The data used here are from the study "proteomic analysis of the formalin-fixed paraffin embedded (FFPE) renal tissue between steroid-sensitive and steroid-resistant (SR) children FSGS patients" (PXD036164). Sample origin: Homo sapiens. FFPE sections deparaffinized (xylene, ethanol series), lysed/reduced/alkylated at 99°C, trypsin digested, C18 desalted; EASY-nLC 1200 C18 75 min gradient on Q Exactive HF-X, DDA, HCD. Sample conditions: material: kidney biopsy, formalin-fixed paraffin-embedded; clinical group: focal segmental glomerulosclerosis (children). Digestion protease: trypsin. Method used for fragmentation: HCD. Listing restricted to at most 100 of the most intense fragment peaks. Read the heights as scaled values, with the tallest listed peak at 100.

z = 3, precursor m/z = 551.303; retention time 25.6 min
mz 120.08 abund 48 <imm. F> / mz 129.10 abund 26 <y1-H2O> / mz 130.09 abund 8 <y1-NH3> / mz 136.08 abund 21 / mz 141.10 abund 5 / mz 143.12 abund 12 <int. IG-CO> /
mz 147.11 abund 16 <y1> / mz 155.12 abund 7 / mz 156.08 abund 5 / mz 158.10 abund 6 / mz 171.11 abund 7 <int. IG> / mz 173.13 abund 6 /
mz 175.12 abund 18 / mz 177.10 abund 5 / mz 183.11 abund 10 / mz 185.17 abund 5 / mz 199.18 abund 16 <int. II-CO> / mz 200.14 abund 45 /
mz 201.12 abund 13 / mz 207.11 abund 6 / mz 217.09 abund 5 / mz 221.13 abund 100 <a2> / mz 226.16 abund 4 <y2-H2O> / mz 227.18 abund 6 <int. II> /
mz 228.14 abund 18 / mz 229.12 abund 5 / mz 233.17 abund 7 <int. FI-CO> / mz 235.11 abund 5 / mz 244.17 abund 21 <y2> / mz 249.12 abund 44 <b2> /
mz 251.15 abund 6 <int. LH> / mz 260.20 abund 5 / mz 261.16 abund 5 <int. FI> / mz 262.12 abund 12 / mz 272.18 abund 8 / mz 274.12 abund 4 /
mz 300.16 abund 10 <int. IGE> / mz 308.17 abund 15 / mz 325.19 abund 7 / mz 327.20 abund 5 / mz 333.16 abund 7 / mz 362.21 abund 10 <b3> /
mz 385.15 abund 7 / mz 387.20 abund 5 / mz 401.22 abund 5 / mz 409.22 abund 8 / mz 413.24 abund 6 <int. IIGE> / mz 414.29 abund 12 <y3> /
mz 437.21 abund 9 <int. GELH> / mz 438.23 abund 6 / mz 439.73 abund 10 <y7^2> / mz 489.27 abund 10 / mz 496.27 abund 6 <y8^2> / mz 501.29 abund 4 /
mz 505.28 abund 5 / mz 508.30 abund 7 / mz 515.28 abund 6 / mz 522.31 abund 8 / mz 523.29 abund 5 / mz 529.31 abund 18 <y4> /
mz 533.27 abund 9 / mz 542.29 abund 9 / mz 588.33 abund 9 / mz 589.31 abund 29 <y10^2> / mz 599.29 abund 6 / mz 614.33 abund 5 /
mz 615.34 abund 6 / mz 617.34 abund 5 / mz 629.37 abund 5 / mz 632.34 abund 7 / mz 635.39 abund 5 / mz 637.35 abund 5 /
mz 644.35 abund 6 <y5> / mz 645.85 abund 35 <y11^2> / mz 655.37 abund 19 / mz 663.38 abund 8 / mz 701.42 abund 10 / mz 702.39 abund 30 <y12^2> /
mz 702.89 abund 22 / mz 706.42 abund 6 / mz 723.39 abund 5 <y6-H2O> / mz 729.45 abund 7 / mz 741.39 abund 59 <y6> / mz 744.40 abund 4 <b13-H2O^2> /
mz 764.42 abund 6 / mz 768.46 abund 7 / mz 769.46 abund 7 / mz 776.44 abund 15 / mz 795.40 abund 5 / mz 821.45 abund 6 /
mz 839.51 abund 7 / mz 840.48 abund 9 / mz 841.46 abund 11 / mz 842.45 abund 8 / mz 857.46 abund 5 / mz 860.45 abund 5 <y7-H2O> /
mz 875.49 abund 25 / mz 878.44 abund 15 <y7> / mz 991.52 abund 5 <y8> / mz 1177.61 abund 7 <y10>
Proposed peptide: TFIIGELHPDDR(+14.02)PK
Reliability: medium
Not ruled out: TFIIGELHPDD(+14.02)RPK (very low)
The doubt is over which residue is modified.
Species: Homo sapiens